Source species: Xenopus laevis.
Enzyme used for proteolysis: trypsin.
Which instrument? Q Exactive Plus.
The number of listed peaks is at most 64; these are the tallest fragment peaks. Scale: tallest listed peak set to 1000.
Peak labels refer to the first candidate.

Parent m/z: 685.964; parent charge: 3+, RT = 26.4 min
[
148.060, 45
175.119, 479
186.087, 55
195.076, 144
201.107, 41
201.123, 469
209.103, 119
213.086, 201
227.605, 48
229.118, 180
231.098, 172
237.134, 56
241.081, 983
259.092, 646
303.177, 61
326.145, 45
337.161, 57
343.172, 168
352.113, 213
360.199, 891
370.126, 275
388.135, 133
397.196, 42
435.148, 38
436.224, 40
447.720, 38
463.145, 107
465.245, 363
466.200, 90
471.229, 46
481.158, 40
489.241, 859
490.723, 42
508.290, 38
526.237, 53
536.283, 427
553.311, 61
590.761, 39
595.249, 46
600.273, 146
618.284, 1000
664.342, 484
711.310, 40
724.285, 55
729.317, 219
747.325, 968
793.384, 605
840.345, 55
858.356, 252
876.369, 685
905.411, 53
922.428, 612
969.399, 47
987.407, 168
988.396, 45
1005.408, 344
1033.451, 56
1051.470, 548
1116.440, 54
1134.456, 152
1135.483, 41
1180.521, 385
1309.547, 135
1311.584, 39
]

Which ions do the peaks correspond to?
175.119 [y(1)], 186.087 [internal GQ], 201.123 [a(2)], 209.103 [internal HA], 229.118 [b(2)], 231.098 [internal EE-CO], 237.134 [internal VH], 241.081 [internal EE-H2O], 259.092 [internal EE], 303.177 [y(2)], 337.161 [internal HAQ], 343.172 [y(3)-NH3], 360.199 [y(3)], 370.126 [internal EEE-H2O], 388.135 [internal EEE], 397.196 [b(7)(2+)], 465.245 [b(4)], 471.229 [y(4)-H2O], 489.241 [y(4)], 508.290 [a(5)], 526.237 [b(9)(2+)], 536.283 [b(5)], 590.761 [b(10)(2+)], 600.273 [y(5)-H2O], 618.284 [y(5)], 664.342 [b(6)], 729.317 [y(6)-H2O], 747.325 [y(6)], 793.384 [b(7)], 858.356 [y(7)-H2O], 876.369 [y(7)], 922.428 [b(8)], 987.407 [y(8)-H2O], 1005.408 [y(8)], 1033.451 [b(9)-H2O], 1051.470 [b(9)], 1116.440 [y(9)-H2O], 1134.456 [y(9)], 1180.521 [b(10)], 1309.547 [b(11)]

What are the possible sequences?
1) DLVHAQEEEEEEEEGQR (prob. 99%)

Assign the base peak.
m/z 618.284 is labelled y(5), which refers to the last 5 residues (EEGQR), charge 1+.

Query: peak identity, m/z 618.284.
The m/z 618.284 peak is y(5), meaning the last 5 residues (EEGQR), charge 1+.

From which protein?
NSFL1 cofactor p47 (nsfl1c.L, Q7ZYT4), residues 77 to 93 (other genes whose proteins hold it: 1).